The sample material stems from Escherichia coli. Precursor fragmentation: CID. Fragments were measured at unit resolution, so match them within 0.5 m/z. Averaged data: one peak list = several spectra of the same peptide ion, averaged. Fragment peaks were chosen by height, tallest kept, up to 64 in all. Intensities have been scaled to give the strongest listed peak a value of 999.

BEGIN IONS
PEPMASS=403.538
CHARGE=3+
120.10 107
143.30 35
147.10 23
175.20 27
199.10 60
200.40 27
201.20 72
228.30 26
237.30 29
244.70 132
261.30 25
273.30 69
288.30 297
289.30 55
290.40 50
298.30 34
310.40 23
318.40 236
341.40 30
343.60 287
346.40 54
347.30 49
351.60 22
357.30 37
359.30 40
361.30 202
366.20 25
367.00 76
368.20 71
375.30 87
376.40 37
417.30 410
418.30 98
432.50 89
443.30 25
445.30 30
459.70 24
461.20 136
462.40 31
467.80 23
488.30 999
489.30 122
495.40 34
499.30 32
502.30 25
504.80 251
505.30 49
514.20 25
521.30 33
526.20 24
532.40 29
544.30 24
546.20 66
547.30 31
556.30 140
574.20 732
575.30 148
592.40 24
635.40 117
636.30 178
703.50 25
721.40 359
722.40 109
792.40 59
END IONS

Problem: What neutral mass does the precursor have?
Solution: The calculation (m/z − 1.00728) × 3 returns 1207.592 Da.

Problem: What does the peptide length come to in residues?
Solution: Residue count: 11.

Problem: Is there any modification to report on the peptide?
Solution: No, none to report.

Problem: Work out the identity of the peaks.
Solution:
m/z 488.30: y(5)
m/z 574.20: b(5)
m/z 417.30: y(4)
m/z 721.40: b(6)
m/z 504.80: y(9)++
m/z 318.40: y(6)++
m/z 361.30: b(6)++
m/z 575.30: b(5) isotope
m/z 556.30: b(5)-H2O
m/z 461.20: b(4)
m/z 244.70: y(5)++
m/z 489.30: y(5) isotope
m/z 635.40: y(6)
m/z 722.40: b(6) isotope
m/z 120.10: Imm-F
m/z 418.30: y(4) isotope
m/z 432.50: b(8)++
m/z 792.40: b(7)
m/z 346.40: y(3)
m/z 462.40: b(4) isotope
m/z 147.10: y(1)

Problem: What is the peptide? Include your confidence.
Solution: AEMELFAAQAK (confidence 99%)

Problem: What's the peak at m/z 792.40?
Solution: That's b(7) at m/z 792.40, in other words the first 7 residues (AEMELFA), charge 1+.

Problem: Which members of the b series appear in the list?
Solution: b4, b5, b6, b7 and b8.